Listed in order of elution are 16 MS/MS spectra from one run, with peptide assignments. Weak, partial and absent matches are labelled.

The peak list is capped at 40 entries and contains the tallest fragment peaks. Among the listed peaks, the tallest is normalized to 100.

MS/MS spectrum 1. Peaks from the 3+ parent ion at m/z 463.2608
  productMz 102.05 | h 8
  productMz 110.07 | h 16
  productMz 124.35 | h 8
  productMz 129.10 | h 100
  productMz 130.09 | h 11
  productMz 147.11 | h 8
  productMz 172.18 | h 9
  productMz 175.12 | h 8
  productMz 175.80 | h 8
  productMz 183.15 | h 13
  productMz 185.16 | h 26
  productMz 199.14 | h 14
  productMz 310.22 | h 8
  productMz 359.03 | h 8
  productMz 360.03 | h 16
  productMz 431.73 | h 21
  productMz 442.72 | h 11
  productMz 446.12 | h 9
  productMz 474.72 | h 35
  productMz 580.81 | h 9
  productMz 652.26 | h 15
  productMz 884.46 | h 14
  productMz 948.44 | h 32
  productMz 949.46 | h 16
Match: unidentified

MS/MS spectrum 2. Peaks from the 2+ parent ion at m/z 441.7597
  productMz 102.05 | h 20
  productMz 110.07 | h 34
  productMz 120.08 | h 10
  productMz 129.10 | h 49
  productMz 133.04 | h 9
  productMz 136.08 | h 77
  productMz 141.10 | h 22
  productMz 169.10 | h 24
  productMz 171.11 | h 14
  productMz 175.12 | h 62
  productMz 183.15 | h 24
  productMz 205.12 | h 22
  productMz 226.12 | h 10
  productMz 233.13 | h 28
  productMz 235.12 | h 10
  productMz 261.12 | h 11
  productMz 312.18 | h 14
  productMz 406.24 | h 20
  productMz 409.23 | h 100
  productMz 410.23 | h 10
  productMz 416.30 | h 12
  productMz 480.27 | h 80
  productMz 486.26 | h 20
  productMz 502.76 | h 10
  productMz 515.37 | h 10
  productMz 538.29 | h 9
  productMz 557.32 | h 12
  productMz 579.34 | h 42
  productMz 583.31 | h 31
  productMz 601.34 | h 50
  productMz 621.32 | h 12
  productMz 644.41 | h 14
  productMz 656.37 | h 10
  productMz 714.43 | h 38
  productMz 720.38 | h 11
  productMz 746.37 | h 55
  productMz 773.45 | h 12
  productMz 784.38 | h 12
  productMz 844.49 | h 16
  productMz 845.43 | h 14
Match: APIGQQLR, favoured, 80%
Identified fragments: 141.10 -> a2; 169.10 -> b2; 175.12 -> y1; 406.24 -> y7^2; 601.34 -> y5; 714.43 -> y6
Apparently also in the isolation window: DKIEPYVAPHR/3 at m/z 442.24, with 312.18 -> y2; 409.23 -> y3; 480.27 -> y4; 486.26 -> b4; 579.34 -> y5; 583.31 -> b5; 746.37 -> b6; 845.43 -> b7

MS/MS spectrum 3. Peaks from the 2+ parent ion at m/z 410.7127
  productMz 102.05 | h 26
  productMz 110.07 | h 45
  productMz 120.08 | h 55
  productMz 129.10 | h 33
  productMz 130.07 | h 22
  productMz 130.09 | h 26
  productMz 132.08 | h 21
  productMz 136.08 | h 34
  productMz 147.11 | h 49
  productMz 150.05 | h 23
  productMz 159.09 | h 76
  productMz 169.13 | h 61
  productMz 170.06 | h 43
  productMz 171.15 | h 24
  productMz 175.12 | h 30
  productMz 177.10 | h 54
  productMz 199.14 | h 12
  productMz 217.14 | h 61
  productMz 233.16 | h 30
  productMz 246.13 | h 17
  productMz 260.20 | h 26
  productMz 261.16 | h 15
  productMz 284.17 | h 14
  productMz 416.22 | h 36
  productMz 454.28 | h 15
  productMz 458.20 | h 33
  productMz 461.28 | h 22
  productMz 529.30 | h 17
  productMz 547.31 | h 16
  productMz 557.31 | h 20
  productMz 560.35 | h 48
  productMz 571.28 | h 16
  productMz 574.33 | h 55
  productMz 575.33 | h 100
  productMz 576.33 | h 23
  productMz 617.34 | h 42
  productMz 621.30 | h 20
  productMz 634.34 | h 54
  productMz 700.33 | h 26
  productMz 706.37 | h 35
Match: WSGTEIK, probable, 85%
Identified fragments: 102.05 -> imm(E); 129.10 -> y1-H2O; 130.09 -> y1-NH3; 147.11 -> y1; 159.09 -> imm(W); 246.13 -> a2; 260.20 -> y2; 529.30 -> y5-H2O; 547.31 -> y5; 634.34 -> y6

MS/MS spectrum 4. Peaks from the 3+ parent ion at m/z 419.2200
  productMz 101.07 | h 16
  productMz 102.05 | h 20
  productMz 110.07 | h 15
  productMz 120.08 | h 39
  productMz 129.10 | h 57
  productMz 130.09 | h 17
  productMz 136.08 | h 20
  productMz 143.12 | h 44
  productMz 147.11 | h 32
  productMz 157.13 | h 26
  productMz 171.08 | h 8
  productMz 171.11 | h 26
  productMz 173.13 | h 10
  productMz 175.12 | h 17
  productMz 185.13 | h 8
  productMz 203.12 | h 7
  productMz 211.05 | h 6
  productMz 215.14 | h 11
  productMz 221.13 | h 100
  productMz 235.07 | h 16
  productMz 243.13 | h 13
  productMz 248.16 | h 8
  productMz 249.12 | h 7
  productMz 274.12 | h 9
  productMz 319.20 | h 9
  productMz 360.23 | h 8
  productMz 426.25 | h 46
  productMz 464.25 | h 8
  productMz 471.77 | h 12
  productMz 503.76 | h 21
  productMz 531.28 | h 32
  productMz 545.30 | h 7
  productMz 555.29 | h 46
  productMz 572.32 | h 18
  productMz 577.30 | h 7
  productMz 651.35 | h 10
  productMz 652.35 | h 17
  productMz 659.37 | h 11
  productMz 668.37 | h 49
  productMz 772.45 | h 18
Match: unknown

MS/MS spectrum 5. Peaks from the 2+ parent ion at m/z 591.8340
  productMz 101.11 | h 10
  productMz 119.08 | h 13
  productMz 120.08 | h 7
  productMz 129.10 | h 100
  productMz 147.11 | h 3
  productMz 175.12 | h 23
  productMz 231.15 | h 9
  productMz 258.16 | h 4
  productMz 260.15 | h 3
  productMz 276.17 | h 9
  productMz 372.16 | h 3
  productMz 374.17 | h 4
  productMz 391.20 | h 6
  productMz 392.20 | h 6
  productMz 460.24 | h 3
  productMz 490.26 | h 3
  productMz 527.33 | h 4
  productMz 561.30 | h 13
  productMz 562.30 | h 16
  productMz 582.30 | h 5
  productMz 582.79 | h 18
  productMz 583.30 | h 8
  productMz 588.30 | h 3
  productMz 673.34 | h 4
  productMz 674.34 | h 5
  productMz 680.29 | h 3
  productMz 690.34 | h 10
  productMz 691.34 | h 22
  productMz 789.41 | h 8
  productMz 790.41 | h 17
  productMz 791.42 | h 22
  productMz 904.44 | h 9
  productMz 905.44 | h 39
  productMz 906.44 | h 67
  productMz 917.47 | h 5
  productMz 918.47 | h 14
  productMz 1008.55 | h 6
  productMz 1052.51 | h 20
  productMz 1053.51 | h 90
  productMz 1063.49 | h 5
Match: unidentified
Part of the spectrum fits: KFDVEGTVER/2 at m/z 590.30, with 175.12 -> y1; 276.17 -> b2; 391.20 -> b3; 490.26 -> b4; 561.30 -> y5; 690.34 -> y6; 789.41 -> y7; 904.44 -> y8

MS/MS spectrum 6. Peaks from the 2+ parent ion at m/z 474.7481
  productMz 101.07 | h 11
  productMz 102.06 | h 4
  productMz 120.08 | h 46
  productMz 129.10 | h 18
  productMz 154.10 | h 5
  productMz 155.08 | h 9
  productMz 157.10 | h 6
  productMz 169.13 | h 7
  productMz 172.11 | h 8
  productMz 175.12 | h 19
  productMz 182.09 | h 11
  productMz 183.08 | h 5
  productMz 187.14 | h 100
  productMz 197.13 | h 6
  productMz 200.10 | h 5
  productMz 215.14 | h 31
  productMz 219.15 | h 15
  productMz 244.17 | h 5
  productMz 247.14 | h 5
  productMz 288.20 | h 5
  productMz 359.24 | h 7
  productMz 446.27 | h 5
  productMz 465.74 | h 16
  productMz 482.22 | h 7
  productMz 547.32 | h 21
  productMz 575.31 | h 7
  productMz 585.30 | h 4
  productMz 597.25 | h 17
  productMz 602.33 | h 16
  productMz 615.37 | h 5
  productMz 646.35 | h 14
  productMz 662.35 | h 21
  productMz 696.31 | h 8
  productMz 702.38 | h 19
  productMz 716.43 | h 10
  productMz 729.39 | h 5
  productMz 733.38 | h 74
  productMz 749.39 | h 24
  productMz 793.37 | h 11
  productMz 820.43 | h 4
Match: QAFENAIR, probable, 95%
Identified fragments: 101.07 -> a1; 102.06 -> imm(E); 120.08 -> imm(F); 172.11 -> a2; 175.12 -> y1; 182.09 -> b2-H2O; 183.08 -> b2-NH3; 200.10 -> b2; 288.20 -> y2; 359.24 -> y3; 465.74 -> precursor-H2O^2; 585.30 -> y5-NH3; 602.33 -> y5; 749.39 -> y6; 820.43 -> y7

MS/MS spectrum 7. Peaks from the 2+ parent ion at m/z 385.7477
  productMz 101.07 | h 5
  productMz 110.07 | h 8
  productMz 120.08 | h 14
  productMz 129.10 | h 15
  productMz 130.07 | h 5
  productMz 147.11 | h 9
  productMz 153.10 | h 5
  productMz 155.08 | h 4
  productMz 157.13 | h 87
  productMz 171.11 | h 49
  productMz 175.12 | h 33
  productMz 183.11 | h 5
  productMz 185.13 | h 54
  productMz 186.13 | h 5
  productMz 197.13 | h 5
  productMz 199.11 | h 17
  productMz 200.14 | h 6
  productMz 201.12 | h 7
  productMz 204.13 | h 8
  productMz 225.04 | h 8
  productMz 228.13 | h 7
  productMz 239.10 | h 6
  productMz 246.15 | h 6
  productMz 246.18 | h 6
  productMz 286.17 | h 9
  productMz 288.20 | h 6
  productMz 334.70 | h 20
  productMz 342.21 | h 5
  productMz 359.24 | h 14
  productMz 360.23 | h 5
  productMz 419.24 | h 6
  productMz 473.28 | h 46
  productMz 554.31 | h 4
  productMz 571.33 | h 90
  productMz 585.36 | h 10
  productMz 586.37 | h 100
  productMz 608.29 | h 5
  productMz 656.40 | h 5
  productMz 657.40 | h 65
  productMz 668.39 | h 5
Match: no reliable match

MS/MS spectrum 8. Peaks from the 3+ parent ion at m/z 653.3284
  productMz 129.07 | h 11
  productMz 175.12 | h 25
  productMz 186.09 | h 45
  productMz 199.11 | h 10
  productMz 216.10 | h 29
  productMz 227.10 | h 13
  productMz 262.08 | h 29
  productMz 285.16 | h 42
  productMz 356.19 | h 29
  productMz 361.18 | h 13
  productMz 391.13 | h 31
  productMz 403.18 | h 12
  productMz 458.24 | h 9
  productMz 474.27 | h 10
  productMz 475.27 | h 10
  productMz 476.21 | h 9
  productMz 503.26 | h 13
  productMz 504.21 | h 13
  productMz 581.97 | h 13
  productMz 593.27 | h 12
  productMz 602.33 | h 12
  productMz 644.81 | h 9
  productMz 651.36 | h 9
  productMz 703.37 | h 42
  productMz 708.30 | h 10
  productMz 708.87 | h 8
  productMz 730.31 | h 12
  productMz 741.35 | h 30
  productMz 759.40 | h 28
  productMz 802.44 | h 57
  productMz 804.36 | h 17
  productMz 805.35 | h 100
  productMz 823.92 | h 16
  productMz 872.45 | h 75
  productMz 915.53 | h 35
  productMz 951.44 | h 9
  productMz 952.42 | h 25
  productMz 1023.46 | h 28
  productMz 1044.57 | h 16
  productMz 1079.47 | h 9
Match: not identified
Part of the spectrum fits: M[Oxidation]NEIVTQIADR/2 at m/z 653.33, with 175.12 -> y1; 262.08 -> b2; 361.18 -> y3; 391.13 -> b3; 474.27 -> y4; 504.21 -> b4; 602.33 -> y5; 703.37 -> y6; 802.44 -> y7; 915.53 -> y8; 1044.57 -> y9

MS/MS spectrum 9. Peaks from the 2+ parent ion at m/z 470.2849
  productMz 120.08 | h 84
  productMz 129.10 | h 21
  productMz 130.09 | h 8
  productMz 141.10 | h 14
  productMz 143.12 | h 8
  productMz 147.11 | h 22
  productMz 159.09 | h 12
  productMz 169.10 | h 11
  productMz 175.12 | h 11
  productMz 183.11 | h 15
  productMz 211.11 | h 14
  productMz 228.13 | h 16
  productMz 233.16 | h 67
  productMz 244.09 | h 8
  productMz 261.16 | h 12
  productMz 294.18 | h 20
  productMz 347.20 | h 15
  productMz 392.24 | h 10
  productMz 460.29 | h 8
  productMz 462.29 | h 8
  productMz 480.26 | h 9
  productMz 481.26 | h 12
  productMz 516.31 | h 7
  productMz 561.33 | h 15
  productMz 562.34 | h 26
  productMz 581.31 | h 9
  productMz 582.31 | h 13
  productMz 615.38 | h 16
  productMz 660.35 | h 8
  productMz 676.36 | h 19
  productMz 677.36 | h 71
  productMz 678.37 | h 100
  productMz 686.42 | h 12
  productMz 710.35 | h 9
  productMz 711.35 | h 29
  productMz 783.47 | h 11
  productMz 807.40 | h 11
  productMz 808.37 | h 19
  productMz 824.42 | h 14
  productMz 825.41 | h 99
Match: GVPAVVEIR, probable, 90%
Identified fragments: 129.10 -> a2; 175.12 -> y1; 392.24 -> y7^2; 516.31 -> y4; 615.38 -> y5; 686.42 -> y6; 783.47 -> y7

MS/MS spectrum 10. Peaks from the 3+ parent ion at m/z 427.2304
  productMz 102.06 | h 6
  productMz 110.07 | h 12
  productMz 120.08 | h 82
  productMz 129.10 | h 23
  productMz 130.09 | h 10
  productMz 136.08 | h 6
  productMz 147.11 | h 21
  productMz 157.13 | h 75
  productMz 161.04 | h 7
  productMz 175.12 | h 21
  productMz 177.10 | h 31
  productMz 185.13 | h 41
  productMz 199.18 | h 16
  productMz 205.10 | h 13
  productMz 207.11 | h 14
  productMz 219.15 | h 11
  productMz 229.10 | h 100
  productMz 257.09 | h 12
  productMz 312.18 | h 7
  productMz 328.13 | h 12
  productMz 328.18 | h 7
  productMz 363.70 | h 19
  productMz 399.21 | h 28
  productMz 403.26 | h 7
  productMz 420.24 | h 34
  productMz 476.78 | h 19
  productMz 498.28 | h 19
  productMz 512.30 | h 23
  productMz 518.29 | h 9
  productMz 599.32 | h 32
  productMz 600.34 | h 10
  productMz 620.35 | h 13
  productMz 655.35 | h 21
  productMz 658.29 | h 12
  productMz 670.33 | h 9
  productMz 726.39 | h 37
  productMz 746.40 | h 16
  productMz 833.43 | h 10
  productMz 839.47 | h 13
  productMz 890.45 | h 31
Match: unidentified
Part of the spectrum fits: LAGFGSFTVSHR/3 at m/z 426.89, with 175.12 -> y1; 185.13 -> b2; 312.18 -> y2; 399.21 -> y3; 498.28 -> y4; 599.32 -> y5; 746.40 -> y6; 833.43 -> y7; 890.45 -> y8

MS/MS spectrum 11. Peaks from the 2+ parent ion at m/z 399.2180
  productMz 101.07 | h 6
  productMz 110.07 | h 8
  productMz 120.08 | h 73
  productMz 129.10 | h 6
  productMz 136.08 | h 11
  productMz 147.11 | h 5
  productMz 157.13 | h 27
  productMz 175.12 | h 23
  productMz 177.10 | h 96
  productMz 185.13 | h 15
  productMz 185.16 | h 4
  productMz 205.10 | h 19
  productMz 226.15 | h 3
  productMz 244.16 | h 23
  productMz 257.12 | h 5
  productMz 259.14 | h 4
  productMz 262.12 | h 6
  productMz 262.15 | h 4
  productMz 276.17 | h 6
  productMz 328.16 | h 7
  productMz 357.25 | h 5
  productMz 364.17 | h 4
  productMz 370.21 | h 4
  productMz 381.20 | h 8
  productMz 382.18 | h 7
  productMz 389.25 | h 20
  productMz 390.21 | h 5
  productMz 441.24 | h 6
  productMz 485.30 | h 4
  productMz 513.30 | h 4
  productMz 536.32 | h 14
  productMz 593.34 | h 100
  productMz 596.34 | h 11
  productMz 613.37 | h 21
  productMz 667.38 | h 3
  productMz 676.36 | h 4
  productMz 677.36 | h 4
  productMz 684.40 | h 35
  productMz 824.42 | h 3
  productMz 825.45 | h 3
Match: GFGFLTR, probable, 85%
Identified fragments: 120.08 -> imm(F); 175.12 -> y1; 177.10 -> a2; 205.10 -> b2; 259.14 -> y2-NH3; 262.12 -> b3; 276.17 -> y2; 389.25 -> y3; 536.32 -> y4; 593.34 -> y5

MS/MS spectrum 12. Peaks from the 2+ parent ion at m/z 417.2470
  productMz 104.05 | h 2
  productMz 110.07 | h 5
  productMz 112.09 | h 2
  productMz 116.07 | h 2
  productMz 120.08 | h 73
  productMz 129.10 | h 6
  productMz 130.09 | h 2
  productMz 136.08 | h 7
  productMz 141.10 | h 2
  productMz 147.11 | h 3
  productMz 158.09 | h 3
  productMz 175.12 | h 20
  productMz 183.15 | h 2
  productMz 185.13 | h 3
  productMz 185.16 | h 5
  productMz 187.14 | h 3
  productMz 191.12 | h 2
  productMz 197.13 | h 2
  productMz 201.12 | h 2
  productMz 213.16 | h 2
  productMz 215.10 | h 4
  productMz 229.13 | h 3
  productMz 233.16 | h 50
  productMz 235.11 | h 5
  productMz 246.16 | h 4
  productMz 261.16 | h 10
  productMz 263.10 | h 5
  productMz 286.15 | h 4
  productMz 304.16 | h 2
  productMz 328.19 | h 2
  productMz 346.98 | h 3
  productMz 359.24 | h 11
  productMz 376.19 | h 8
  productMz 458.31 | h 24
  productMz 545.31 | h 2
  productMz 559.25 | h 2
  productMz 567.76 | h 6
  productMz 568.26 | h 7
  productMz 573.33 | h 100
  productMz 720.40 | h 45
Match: LFDVIAR, probable, 95%
Identified fragments: 112.09 -> imm(R-NH3); 120.08 -> imm(F); 158.09 -> y1-NH3; 175.12 -> y1; 185.13 -> int IA; 185.16 -> int VI-CO; 213.16 -> int VI; 215.10 -> int DV; 229.13 -> y2-NH3; 233.16 -> a2; 235.11 -> int FD-CO; 246.16 -> y2; 261.16 -> b2; 263.10 -> int FD; 328.19 -> int DVI; 359.24 -> y3; 376.19 -> b3; 458.31 -> y4; 573.33 -> y5; 720.40 -> y6

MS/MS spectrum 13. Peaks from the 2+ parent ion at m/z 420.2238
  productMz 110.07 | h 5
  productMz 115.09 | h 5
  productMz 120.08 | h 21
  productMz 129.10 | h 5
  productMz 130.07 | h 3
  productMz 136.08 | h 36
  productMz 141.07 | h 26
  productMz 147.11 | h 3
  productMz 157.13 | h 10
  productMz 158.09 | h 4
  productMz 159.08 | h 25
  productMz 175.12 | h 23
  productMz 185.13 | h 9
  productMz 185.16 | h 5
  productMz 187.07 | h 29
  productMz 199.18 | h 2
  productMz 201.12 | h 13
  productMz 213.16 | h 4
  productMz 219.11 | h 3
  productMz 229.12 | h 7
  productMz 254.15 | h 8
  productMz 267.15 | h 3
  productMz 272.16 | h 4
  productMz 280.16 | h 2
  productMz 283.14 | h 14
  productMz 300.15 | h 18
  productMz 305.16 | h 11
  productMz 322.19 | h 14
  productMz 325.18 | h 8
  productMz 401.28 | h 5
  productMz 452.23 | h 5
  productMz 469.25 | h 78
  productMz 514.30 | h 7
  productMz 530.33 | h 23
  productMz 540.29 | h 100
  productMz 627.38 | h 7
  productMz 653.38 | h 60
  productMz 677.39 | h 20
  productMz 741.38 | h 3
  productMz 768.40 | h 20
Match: ADLAFFR, probable, 95%
Identified fragments: 120.08 -> imm(F); 157.13 -> int LA-CO; 158.09 -> y1-NH3; 159.08 -> a2; 175.12 -> y1; 185.13 -> int LA; 187.07 -> b2; 201.12 -> int DL-CO; 219.11 -> int AF; 229.12 -> int DL; 272.16 -> a3; 300.15 -> b3; 305.16 -> y2-NH3; 322.19 -> y2; 452.23 -> y3-NH3; 469.25 -> y3; 540.29 -> y4; 653.38 -> y5; 768.40 -> y6

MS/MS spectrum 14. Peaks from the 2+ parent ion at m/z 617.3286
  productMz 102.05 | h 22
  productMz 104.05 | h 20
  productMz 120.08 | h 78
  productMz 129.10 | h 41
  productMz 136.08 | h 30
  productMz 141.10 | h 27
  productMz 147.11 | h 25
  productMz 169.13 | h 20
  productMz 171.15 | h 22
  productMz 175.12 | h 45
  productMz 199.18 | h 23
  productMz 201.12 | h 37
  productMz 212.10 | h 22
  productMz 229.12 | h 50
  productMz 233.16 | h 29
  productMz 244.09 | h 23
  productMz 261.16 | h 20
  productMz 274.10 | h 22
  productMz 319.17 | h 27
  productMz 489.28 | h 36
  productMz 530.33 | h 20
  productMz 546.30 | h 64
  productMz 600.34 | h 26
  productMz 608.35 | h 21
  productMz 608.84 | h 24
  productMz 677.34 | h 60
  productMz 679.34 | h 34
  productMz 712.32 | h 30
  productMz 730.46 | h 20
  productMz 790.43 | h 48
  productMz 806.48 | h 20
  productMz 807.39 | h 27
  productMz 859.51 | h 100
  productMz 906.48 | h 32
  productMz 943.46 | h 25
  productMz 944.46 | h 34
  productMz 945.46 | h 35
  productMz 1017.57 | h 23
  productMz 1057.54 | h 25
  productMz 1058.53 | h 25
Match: SGETPVVEFLR, uncertain, 45%
Identified fragments: 102.05 -> imm(E); 120.08 -> imm(F); 175.12 -> y1; 274.10 -> b3; 546.30 -> y4-H2O; 859.51 -> y7
Apparently also in the isolation window: APTMGKDEIILMNLSGR/3 at m/z 615.99, with 319.17 -> y3; 677.34 -> y6; 790.43 -> y7; 943.46 -> b9

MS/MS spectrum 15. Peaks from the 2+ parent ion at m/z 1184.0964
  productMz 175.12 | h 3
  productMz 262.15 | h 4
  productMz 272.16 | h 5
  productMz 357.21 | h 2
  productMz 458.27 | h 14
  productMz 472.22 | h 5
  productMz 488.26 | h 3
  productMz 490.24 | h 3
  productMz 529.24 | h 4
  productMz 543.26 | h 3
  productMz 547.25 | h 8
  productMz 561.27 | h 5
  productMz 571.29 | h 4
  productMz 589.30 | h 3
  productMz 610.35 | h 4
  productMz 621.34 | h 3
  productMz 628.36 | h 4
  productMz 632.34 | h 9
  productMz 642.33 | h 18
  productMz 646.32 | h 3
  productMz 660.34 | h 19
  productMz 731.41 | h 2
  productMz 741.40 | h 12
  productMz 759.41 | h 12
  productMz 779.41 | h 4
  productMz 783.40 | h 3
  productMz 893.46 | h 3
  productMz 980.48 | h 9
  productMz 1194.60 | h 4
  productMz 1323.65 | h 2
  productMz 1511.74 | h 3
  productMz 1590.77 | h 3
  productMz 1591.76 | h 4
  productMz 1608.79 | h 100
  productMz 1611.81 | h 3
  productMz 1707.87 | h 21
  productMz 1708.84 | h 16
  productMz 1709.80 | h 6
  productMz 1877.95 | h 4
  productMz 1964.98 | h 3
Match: unknown

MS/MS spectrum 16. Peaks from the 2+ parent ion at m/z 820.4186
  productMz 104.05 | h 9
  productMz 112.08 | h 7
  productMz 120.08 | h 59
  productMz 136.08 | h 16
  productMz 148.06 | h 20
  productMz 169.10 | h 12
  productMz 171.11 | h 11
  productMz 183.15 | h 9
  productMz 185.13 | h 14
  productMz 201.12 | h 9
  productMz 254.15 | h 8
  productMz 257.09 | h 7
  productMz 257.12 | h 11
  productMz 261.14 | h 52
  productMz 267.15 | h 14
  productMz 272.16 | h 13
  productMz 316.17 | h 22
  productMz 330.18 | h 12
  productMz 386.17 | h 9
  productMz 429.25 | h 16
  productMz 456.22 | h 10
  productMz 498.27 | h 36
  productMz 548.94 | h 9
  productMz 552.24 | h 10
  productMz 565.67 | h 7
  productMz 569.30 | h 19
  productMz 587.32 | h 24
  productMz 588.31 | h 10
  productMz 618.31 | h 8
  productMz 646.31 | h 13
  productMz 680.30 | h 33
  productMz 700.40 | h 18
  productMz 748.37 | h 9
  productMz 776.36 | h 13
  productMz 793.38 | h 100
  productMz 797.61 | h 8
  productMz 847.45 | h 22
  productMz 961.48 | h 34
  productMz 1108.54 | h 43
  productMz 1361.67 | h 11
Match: FFEQQIPAFISAIE, probable, 95%
Identified fragments: 120.08 -> imm(F); 148.06 -> y1; 169.10 -> int PA; 185.13 -> int AI; 201.12 -> int IS; 257.12 -> int QQ; 261.14 -> y2; 267.15 -> a2; 316.17 -> int PAF; 386.17 -> int EQQ; 429.25 -> int IPAF; 552.24 -> b4; 587.32 -> int PAFISA; 680.30 -> b5; 776.36 -> b6-NH3; 793.38 -> b6; 847.45 -> y8; 961.48 -> b8; 1108.54 -> b9; 1361.67 -> b12-H2O

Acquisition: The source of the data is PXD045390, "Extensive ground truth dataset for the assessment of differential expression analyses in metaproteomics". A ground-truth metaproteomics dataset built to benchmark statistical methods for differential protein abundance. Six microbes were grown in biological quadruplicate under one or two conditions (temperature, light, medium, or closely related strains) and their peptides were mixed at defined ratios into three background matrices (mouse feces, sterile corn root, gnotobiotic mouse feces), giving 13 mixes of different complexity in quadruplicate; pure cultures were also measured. Enzyme used for proteolysis: trypsin. The instrument in this experiment was Orbitrap Exploris 480; ions were fragmented by HCD.